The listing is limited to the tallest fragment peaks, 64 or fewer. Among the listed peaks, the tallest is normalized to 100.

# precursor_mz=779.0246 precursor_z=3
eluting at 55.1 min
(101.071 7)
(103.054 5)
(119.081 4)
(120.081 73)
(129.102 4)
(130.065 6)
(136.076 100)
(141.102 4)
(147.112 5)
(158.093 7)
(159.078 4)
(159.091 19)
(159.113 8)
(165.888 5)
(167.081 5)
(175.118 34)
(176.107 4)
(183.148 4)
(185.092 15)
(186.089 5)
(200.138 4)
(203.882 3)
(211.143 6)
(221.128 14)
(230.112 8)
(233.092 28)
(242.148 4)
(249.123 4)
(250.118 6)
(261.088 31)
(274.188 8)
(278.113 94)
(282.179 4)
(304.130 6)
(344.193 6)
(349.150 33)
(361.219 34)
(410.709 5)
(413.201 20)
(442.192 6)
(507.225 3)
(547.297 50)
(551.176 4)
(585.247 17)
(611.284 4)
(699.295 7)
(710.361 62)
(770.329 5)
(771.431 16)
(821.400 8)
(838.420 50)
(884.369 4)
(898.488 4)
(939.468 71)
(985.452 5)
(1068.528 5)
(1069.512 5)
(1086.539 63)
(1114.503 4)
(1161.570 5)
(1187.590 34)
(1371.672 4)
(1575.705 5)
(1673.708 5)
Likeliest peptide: YNAPSIDGDNTTFTQYWSVR [very strong]
PTMs: none
Elemental formula: C104H147N27O35
Monoisotopic mass: 2334.0553 Da
Precursor error: -1.4 ppm
Share of listed intensity explained: 83%
Backbone bonds with an ion: 11 of 19
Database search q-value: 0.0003
Neutral mass: 2334.052 Da
Order not shown by the fragments: Y1-N2, P4-T11
Peak identities:
(101.071 7) "imm(Q)"
(103.054 5) "?"
(119.081 4) "?"
(120.081 73) "imm(F)"
(129.102 4) "?"
(130.065 6) "?"
(136.076 100) "imm(Y)"
(141.102 4) "?"
(147.112 5) "?"
(158.093 7) "y1-NH3"
(159.078 4) "?"
(159.091 19) "imm(W)"
(159.113 8) "?"
(165.888 5) "?"
(167.081 5) "int. PS-H2O"
(175.118 34) "y1"
(176.107 4) "?"
(183.148 4) "?"
(185.092 15) "int. PS"
(186.089 5) "int. NA"
(200.138 4) "?"
(203.882 3) "?"
(211.143 6) "?"
(221.128 14) "int. TF-CO"
(230.112 8) "int. TQ"
(233.092 28) "?"
(242.148 4) "?"
(249.123 4) "int. TF"
(250.118 6) "a2"
(261.088 31) "b2-NH3"
(274.188 8) "y2"
(278.113 94) "b2"
(282.179 4) "?"
(304.130 6) "?"
(344.193 6) "y3-NH3"
(349.150 33) "b3"
(361.219 34) "y3"
(410.709 5) "y6-H2O++"
(413.201 20) "int. PSID"
(442.192 6) "?"
(507.225 3) "?"
(547.297 50) "y4"
(551.176 4) "?"
(585.247 17) "int. PSIDGD"
(611.284 4) "?"
(699.295 7) "?"
(710.361 62) "y5"
(770.329 5) "?"
(771.431 16) "?"
(821.400 8) "y6-NH3"
(838.420 50) "y6"
(884.369 4) "?"
(898.488 4) "?"
(939.468 71) "y7"
(985.452 5) "y17-NH3++"
(1068.528 5) "y8-H2O"
(1069.512 5) "y8-NH3"
(1086.539 63) "y8"
(1114.503 4) "?"
(1161.570 5) "?"
(1187.590 34) "y9"
(1371.672 4) "?"
(1575.705 5) "?"
(1673.708 5) "?"

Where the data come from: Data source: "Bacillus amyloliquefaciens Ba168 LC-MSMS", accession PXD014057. Species: Bacillus amyloliquefaciens. The sample: strain: Ba168 (CGMCC 6462); material: culture supernatant proteins; medium: inorganic nitrogen medium (glucose, ammonium sulfate); time: 72 h; extract: ammonium sulfate precipitate, tryptic digest. Enzymatic digestion was performed using trypsin. Data were collected on Q Exactive.